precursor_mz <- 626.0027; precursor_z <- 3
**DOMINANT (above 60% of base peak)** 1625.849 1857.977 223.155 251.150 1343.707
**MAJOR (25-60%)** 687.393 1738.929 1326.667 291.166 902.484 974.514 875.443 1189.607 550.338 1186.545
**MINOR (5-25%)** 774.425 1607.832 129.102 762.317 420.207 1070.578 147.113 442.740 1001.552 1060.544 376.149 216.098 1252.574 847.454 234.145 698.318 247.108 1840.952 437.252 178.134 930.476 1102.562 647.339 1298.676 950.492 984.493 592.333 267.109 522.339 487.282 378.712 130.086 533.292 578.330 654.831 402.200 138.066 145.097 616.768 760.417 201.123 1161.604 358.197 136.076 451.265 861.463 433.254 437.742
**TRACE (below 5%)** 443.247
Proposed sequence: HISLVHSQVS(fo)LNIEGSK - 90%
Modifications: formylation on S10 | Calculated mass: 1874.9850 Da | Share of listed intensity explained: 72% | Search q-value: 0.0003 | Observed mass: 1874.986 Da | Residues whose order the peaks leave open: S3-L4
Ions assigned: 129.102 is y1-H2O, 130.086 is y1-NH3, 147.113 is y1, 201.123 is int IS, 216.098 is int SQ, 223.155 is a2, 234.145 is y2, 251.150 is b2, 291.166 is y3, 378.712 is b7-H2O^2, 402.200 is y4-H2O, 420.207 is y4, 433.254 is b4-H2O, 437.252 is int SLVH, 442.740 is b8-H2O^2, 451.265 is b4, 522.339 is a5, 533.292 is y5, 550.338 is b5, 647.339 is y6, 654.831 is y12-H2O^2, 687.393 is b6, 760.417 is y7, 774.425 is b7, 861.463 is y16-NH3^2, 875.443 is y8, 902.484 is b8, 974.514 is y9, 1001.552 is b9, 1102.562 is y10, 1189.607 is y11, 1326.667 is y12, 1343.707 is b12, 1607.832 is y15-H2O, 1625.849 is y15, 1738.929 is y16

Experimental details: The sample derives from Arabidopsis thaliana. The sample: strain: Col-0; material: root; treatment: biotin 150 µM, 1 h; extract: streptavidin pull-down of biotinylated proteins. The proteins were cleaved with trypsin. The experiment used Q Exactive HF as its mass spectrometer. Peaks come from MaxQuant's processed lists, in which most multiply charged fragments are given as 1+.